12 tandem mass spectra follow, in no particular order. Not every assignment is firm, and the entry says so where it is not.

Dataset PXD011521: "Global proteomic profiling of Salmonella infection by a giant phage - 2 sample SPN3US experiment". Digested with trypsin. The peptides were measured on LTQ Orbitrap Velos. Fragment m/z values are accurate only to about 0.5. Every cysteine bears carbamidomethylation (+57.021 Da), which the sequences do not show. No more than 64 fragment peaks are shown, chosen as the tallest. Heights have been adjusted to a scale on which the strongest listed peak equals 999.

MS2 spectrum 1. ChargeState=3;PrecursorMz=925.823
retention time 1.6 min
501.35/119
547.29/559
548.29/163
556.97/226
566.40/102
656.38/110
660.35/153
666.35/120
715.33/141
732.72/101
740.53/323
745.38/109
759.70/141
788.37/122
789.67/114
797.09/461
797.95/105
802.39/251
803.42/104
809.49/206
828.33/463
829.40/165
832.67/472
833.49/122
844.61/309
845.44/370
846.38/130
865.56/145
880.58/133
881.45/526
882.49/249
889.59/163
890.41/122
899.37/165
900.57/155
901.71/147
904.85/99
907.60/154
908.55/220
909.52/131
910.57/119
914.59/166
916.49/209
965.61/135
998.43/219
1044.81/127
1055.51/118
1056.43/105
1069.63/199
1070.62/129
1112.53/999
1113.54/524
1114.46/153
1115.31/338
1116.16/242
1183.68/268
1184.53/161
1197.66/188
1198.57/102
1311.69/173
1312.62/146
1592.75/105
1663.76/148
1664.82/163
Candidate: [+26.0157]-FAGDLGQLVAAQNPALAPVAGQIPSDTK
Chance of being right: 25%
Annotated peaks: 547.29: y5, 548.29: y5 13C, 556.97: y11²⁺, 660.35: y6, 715.33: b7, 740.53: b15²⁺, 788.37: y7, 797.09: b16²⁺, 828.33: b8, 829.40: b8 13C, 832.67: b17²⁺, 845.44: y8, 846.38: y8 13C, 881.45: b18²⁺, 889.59: y18²⁺, 916.49: y9, 1069.63: b11, 1070.62: b11 13C, 1112.53: y11, 1113.54: y11 13C, 1115.31: b23²⁺, 1183.68: y12, 1184.53: y12 13C, 1197.66: b12, 1198.57: b12 13C, 1311.69: b13, 1312.62: b13 13C, 1592.75: b16, 1663.76: b17, 1664.82: b17 13C

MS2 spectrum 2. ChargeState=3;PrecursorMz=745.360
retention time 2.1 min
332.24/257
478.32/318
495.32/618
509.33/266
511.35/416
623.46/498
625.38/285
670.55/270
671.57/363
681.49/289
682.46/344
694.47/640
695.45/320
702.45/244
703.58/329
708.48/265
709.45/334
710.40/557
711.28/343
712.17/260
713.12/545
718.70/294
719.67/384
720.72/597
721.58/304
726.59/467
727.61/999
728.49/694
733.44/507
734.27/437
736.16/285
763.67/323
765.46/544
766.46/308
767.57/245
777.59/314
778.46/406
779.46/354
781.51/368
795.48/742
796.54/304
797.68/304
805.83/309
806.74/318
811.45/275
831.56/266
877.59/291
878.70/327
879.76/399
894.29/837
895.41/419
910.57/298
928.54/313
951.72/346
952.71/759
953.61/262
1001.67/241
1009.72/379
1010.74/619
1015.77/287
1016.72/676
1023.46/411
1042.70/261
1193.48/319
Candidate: NTDFFGLVDGLN[+0.9840]FAVQYQGK
Chance of being right: 45%
Not ruled out: NTDFFGLVDGLNFAVQYQGK with an M+1 precursor (10%); N[+0.9840]TDFFGLVDGLNFAVQYQGK (5%)
Annotated peaks (top candidate): 332.24: y3, 478.32: b4, 495.32: y4, 623.46: y5, 625.38: b5, 682.46: b6, 720.72: y13²⁺, 795.48: b7, 796.54: b7 13C, 805.83: y15²⁺, 806.74: b15²⁺, 877.59: b8-NH3, 952.71: y17²⁺

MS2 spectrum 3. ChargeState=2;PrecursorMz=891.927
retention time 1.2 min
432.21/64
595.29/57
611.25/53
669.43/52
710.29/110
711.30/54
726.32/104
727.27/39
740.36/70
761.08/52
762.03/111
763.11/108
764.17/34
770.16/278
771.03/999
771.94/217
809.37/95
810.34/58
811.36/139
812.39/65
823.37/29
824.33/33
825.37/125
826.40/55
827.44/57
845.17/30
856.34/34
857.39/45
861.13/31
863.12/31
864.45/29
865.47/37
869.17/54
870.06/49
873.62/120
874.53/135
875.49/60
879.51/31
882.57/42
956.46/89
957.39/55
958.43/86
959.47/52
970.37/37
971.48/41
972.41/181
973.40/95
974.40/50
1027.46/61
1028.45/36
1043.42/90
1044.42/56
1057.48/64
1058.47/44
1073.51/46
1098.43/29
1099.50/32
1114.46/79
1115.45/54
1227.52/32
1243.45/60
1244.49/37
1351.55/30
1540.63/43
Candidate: no peptide assigned

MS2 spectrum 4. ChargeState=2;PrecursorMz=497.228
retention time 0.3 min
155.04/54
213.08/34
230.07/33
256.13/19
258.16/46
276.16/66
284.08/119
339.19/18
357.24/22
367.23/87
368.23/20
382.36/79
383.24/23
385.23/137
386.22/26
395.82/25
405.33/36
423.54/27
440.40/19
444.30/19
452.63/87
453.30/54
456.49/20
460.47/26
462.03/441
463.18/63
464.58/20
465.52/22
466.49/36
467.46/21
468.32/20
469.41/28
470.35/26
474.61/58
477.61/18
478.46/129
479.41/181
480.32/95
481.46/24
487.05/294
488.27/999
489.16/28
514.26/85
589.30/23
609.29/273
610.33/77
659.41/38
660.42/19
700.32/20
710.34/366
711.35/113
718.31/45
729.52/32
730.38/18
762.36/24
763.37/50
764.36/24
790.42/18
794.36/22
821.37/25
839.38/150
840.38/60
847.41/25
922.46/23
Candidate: [+26.0157]-AGETFGEEK
Chance of being right: 85%
Modified residues: an acetaldehyde adduct on the N-terminus | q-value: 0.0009
Annotated peaks: 155.04: b2, 256.13: a3, 258.16: y2-H2O, 276.16: y2, 284.08: b3, 367.23: b4-H2O, 368.23: b4-H2O 13C, 385.23: b4, 386.22: b4 13C, 405.33: y3, 462.03: y4, 463.18: y4 13C, 488.27: p-H2O²⁺, 514.26: b5-H2O, 589.30: b6, 609.29: y5, 610.33: y5 13C, 700.32: b7-H2O, 710.34: y6, 711.35: y6 13C, 718.31: b7, 821.37: y7-H2O, 839.38: y7, 840.38: y7 13C, 847.41: b8

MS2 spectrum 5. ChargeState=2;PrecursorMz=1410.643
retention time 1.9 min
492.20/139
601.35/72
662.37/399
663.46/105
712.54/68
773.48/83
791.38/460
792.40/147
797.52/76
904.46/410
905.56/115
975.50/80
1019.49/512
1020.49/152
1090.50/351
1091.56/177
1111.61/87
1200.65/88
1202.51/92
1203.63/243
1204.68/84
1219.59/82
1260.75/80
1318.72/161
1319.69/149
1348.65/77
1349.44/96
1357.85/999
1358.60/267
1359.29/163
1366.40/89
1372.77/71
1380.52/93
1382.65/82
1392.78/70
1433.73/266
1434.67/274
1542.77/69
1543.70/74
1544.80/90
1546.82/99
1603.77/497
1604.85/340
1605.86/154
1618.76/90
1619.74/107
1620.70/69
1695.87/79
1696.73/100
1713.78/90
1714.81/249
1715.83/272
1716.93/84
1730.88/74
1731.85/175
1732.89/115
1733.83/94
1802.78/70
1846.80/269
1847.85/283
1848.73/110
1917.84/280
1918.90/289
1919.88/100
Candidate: GVCTLEDLAEQ[+0.9840]GIDDLADIEGLTDEK
Chance of being right: 80%
Annotated peaks: 492.20: y4, 662.37: y6, 663.46: y6 13C, 791.38: y7, 792.40: y7 13C, 904.46: y8, 905.56: y8 13C, 1019.49: y9, 1020.49: y9 13C, 1090.50: y10, 1091.56: y10 13C, 1200.65: b11-NH3, 1203.63: y11, 1204.68: y11 13C, 1318.72: y12, 1319.69: y12 13C, 1433.73: y13, 1434.67: y13 13C, 1546.82: y14, 1603.77: y15, 1604.85: y15 13C, 1713.78: b16-NH3, 1714.81: y16-H2O, 1730.88: b16

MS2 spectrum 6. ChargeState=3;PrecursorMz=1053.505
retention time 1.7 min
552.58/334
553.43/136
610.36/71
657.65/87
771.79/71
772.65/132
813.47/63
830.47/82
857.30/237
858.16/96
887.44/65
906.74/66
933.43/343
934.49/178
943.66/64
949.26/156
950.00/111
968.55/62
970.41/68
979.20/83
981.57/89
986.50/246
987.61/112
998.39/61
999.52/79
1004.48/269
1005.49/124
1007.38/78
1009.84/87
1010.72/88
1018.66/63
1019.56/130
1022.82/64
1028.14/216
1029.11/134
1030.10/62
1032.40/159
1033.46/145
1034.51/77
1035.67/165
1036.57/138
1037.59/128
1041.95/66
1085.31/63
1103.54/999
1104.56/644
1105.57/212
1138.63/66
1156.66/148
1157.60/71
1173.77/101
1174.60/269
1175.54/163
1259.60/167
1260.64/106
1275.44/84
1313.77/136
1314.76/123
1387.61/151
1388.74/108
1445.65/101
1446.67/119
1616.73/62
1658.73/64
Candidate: QTTDYGFGQSTCVGIGGDPIPGSNFIDILK with an M+1 precursor
Chance of being right: 60%
Not ruled out: QTTDYGFGQSTCVGIGGDPIPGSN[+0.9840]FIDILK (10%); Q[+0.9840]TTDYGFGQSTCVGIGGDPIPGSNFIDILK (10%)
Annotated peaks (top candidate): 552.58: y10²⁺, 657.65: y12²⁺, 771.79: y15²⁺, 813.47: b7, 857.30: y17²⁺, 906.74: y18²⁺, 949.26: y8, 970.41: a9, 986.50: y19²⁺, 998.39: b9, 1028.14: b20²⁺ or y20-H2O²⁺, 1085.31: b10, 1103.54: y10, 1104.56: y10 13C, 1275.44: y25²⁺, 1313.77: y12, 1314.76: y12 13C, 1445.65: b13

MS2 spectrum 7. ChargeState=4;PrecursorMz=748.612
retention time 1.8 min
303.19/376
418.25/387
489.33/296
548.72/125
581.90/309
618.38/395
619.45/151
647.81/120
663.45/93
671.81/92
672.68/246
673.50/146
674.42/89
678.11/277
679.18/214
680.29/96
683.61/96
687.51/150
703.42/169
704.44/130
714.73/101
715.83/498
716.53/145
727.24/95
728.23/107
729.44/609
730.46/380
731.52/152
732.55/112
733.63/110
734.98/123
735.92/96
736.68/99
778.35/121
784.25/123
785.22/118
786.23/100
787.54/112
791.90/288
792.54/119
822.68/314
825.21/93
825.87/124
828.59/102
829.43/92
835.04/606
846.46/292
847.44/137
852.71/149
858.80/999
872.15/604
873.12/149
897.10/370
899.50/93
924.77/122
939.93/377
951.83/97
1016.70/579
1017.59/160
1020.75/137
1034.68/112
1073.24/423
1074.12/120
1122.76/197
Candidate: RVPTPHTSYSAFLDAVCELVEEADQR with an M+1 precursor
Chance of being right: 99%
Modified residues: only the fixed ones | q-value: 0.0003
Annotated peaks: 303.19: y2, 418.25: y3, 489.33: y4, 581.90: b16³⁺, 618.38: y5, 619.45: y5 13C, 715.83: b19³⁺, 729.44: b13²⁺, 822.68: b15²⁺, 835.04: b22³⁺, 846.46: y7, 847.44: y7 13C, 858.80: b23³⁺, 872.15: b16²⁺, 897.10: b24³⁺, 1016.70: b18²⁺, 1073.24: b19²⁺, 1122.76: b20²⁺

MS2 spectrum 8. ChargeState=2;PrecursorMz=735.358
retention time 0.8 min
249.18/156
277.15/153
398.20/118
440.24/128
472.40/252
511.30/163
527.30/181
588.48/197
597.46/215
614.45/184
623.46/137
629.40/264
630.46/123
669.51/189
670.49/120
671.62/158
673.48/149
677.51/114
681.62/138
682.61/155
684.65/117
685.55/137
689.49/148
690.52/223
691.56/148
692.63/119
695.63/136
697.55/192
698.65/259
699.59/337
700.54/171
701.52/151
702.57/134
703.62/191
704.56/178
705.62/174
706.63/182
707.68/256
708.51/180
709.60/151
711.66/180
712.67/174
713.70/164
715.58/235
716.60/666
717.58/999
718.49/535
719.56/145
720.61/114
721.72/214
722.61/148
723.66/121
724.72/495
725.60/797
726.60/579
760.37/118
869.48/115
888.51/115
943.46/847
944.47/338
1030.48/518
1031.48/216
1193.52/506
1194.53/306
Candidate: YLYSPEGQ[+0.9840]EIAAK
Chance of being right: 30%
Annotated peaks: 249.18: a2, 277.15: b2, 440.24: b3, 472.40: y9²⁺, 527.30: b4, 597.46: y11²⁺, 717.58: y7, 718.49: y7 13C, 943.46: y9, 944.47: y9 13C, 1030.48: y10, 1031.48: y10 13C, 1193.52: y11, 1194.53: y11 13C

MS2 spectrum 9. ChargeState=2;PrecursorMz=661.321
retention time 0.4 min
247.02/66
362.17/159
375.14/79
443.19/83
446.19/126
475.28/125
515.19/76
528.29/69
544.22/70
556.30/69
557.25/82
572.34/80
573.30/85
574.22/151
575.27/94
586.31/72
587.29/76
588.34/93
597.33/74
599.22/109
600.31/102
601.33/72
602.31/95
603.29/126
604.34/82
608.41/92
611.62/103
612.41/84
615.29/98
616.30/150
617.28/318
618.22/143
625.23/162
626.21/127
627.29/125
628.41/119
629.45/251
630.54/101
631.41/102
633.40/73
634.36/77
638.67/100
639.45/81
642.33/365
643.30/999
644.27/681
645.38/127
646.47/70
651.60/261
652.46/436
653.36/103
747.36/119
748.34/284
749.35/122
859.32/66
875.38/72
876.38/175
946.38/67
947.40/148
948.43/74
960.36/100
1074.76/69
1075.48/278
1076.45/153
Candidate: VM[+15.9949]QAQGSQ[+0.9840]LTNK
Chance of being right: 90%
Modified residues: oxidation on M2 and deamidation on Q8 | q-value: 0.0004
Annotated peaks: 247.02: b2, 362.17: y3, 375.14: b3, 446.19: b4, 475.28: y4, 556.30: b5-H2O, 557.25: b5-NH3, 574.22: b5, 586.31: y5-H2O, 587.29: y5-NH3, 604.34: y5, 652.46: p-H2O²⁺, 748.34: y7, 749.35: y7 13C, 859.32: y8-NH3, 876.38: y8, 947.40: y9, 948.43: y9 13C, 960.36: b9, 1075.48: y10, 1076.45: y10 13C

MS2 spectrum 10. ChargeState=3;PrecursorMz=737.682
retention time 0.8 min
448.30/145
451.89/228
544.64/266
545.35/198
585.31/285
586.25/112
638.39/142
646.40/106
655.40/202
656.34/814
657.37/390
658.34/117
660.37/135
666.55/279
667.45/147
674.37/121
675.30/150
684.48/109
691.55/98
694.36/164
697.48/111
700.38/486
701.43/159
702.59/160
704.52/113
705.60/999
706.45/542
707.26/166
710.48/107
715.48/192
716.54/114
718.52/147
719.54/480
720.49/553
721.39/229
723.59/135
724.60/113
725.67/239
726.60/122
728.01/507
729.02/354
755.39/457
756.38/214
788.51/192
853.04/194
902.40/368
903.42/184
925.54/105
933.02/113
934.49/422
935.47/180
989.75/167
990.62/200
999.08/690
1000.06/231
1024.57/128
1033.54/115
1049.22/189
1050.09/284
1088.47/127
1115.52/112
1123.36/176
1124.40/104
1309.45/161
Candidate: ITEYEKDEN[+0.9840]GEFVAHTSLK
Chance of being right: 95%
Modified residues: deamidation on N9 | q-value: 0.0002
Annotated peaks: 448.30: y4, 451.89: y8²⁺, 544.64: y10²⁺, 585.31: y5, 586.25: y5 13C, 638.39: y6-H2O, 646.40: b11-H2O²⁺, 655.40: b11²⁺, 656.34: y6, 657.37: y6 13C, 666.55: y17³⁺ or y12²⁺, 700.38: y18³⁺, 755.39: y7, 756.38: y7 13C, 788.51: y14²⁺, 853.04: y15²⁺, 902.40: y8, 903.42: y8 13C, 933.02: b16²⁺, 934.49: y16²⁺, 999.08: y17²⁺, 1088.47: y10, 1123.36: b9, 1124.40: b9 13C, 1309.45: b11

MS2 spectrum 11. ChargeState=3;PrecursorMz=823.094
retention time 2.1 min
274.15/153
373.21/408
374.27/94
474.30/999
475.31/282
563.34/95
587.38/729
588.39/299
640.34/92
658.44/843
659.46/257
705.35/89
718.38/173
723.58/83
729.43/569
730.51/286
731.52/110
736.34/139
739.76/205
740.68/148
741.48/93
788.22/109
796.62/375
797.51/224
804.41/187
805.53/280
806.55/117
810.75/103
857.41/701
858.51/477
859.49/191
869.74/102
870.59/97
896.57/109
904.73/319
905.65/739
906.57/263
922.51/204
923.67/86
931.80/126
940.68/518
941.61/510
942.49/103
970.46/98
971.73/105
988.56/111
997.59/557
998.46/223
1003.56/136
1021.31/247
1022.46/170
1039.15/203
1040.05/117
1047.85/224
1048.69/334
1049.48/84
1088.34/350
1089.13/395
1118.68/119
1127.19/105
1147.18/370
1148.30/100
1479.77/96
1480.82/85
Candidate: LTYTGSLGEVMQESIQ[+0.9840]AALTVVR
Chance of being right: 50%
Not ruled out: LTYTGSLGEVMQ[+0.9840]ESIQAALTVVR (40%)
The site of the modification is ambiguous.
Annotated peaks (top candidate): 274.15: y2, 373.21: y3, 374.27: y3 13C, 474.30: y4, 475.31: y4 13C, 587.38: y5, 588.39: y5 13C, 658.44: y6, 659.46: y6 13C, 705.35: b13²⁺, 718.38: b7-H2O, 729.43: y7, 730.51: y7 13C, 736.34: b7, 796.62: b15-H2O²⁺, 805.53: b15²⁺, 858.51: y8, 859.49: y8 13C, 896.57: b17-H2O²⁺, 905.65: b17²⁺, 922.51: b9, 923.67: b9 13C, 940.68: b18²⁺, 971.73: y9, 988.56: b19-H2O²⁺, 997.59: b19²⁺, 1003.56: b10-H2O, 1039.15: b20-H2O²⁺, 1127.19: y21²⁺, 1147.18: b22²⁺

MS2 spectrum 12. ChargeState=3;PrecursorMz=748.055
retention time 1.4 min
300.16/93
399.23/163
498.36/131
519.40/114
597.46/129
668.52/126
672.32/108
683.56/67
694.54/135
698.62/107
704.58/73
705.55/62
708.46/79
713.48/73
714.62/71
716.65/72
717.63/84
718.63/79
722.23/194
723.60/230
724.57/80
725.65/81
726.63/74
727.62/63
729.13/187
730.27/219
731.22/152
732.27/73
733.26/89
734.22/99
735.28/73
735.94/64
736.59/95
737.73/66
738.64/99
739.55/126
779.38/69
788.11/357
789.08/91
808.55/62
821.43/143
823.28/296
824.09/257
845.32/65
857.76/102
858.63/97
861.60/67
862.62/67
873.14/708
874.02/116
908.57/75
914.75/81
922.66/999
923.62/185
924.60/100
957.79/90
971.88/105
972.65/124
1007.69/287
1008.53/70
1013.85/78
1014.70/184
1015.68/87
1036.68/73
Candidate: DIAVVVAEN[+0.9840]VPAADILSECKK
Chance of being right: 75%
Annotated peaks: 300.16: b3, 399.23: b4, 498.36: b5, 597.46: b6, 668.52: b7, 672.32: y19³⁺, 683.56: b14²⁺, 723.60: y13²⁺, 788.11: y14²⁺, 873.14: y16²⁺, 922.66: y17²⁺, 1007.69: y19²⁺